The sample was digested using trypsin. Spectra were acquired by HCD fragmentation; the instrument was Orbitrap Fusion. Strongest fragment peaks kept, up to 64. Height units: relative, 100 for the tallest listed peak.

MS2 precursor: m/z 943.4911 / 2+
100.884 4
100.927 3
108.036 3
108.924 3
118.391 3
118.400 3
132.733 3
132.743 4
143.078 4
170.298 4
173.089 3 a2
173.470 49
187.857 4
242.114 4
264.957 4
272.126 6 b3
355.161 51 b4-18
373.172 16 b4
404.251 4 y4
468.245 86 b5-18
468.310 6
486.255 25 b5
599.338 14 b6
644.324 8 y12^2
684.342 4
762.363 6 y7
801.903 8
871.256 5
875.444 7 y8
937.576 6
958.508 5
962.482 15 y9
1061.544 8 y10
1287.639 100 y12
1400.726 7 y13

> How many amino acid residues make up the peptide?
18 residues long.

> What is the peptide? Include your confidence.
(+42.01)-ASATLLPEVSLDENGSIK
Confidence: 0.99
Alternatives: nothing close